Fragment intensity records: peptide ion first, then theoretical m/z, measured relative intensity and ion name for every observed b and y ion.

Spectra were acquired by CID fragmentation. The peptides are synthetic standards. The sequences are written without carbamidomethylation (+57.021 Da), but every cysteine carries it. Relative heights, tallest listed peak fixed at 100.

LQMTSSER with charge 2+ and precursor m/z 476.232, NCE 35
{"mz": 175.119, "int": 1}(y1) {"mz": 242.150, "int": 42}(b2)
{"mz": 373.190, "int": 8}(b3) {"mz": 391.194, "int": 3}(y3)
{"mz": 419.690, "int": 6}(y7^2+) {"mz": 579.273, "int": 22}(y5)
{"mz": 710.314, "int": 100}(y6) {"mz": 838.372, "int": 1}(y7)

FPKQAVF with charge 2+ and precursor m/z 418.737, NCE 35
{"mz": 166.086, "int": 47}(y1) {"mz": 245.128, "int": 3}(b2)
{"mz": 265.155, "int": 5}(y2) {"mz": 286.663, "int": 2}(b5^2+)
{"mz": 336.192, "int": 30}(y3) {"mz": 345.203, "int": 16}(y6^2+)
{"mz": 373.223, "int": 5}(b3) {"mz": 501.282, "int": 2}(b4)
{"mz": 572.319, "int": 12}(b5) {"mz": 592.345, "int": 7}(y5)
{"mz": 671.388, "int": 100}(b6) {"mz": 689.398, "int": 7}(y6)

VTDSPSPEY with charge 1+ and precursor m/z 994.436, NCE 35
{"mz": 403.182, "int": 9}(b4) {"mz": 408.177, "int": 69}(y3)
{"mz": 495.209, "int": 8}(y4) {"mz": 500.235, "int": 4}(b5)
{"mz": 587.267, "int": 46}(b6) {"mz": 592.261, "int": 100}(y5)
{"mz": 679.293, "int": 27}(y6) {"mz": 684.320, "int": 2}(b7)
{"mz": 794.320, "int": 9}(y7) {"mz": 813.362, "int": 57}(b8)
{"mz": 895.368, "int": 5}(y8)

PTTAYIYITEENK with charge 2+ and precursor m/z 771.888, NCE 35
{"mz": 261.156, "int": 5}(y2) {"mz": 300.155, "int": 4}(b3)
{"mz": 371.193, "int": 11}(b4) {"mz": 390.198, "int": 5}(y3)
{"mz": 519.241, "int": 19}(y4) {"mz": 534.256, "int": 25}(b5)
{"mz": 586.795, "int": 2}(y9^2+) {"mz": 620.289, "int": 44}(y5)
{"mz": 622.314, "int": 3}(y10^2+) {"mz": 647.340, "int": 33}(b6)
{"mz": 672.838, "int": 1}(y11^2+) {"mz": 723.362, "int": 2}(y12^2+)
{"mz": 733.373, "int": 32}(y6) {"mz": 810.403, "int": 16}(b7)
{"mz": 896.436, "int": 100}(y7) {"mz": 923.487, "int": 16}(b8)
{"mz": 1009.520, "int": 65}(y8) {"mz": 1024.535, "int": 11}(b9)
{"mz": 1153.578, "int": 3}(b10) {"mz": 1172.583, "int": 52}(y9)
{"mz": 1243.620, "int": 15}(y10) {"mz": 1282.620, "int": 4}(b11)
{"mz": 1344.668, "int": 29}(y11) {"mz": 1396.663, "int": 2}(b12)
{"mz": 1445.716, "int": 5}(y12)

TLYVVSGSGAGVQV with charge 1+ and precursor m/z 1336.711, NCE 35
{"mz": 530.293, "int": 2}(y6) {"mz": 576.339, "int": 3}(b5)
{"mz": 617.325, "int": 1}(y7) {"mz": 674.347, "int": 9}(y8)
{"mz": 720.393, "int": 2}(b7) {"mz": 761.379, "int": 18}(y9)
{"mz": 807.425, "int": 6}(b8) {"mz": 860.447, "int": 10}(y10)
{"mz": 864.446, "int": 5}(b9) {"mz": 935.483, "int": 23}(b10)
{"mz": 959.516, "int": 3}(y11) {"mz": 992.505, "int": 32}(b11)
{"mz": 1091.573, "int": 100}(b12) {"mz": 1122.579, "int": 6}(y12)
{"mz": 1219.632, "int": 44}(b13)